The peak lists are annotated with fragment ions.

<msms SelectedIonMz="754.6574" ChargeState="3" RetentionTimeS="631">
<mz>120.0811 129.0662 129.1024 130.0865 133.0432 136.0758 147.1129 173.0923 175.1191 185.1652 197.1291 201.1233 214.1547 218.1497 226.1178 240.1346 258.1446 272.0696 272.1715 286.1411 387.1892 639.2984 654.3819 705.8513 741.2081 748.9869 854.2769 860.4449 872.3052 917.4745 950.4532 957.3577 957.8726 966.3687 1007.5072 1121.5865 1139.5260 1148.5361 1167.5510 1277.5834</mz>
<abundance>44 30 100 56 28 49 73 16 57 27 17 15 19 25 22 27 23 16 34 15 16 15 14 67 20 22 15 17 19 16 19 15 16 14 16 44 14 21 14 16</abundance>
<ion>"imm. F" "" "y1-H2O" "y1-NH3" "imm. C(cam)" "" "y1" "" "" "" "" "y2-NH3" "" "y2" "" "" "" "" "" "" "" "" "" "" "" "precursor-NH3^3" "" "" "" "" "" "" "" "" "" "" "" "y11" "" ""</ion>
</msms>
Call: SFSANMMEESEM[Oxidation]C[Carbamidomethyl]AVPGGLAK
Match confidence: 0.40
Other contenders: SFSANMM[Oxidation]EESEMC[Carbamidomethyl]AVPGGLAK [0.10]; SFSANM[Oxidation]MEESEMC[Carbamidomethyl]AVPGGLAK [0.10]

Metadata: The sample was taken from Homo sapiens. Conditions of this sample: strain: MDA-MB-468; material: cell lysate; extract: anti-Flag immunopurification, on-bead digest. Digest: trypsin. Which instrument and fragmentation? Q Exactive Plus and HCD.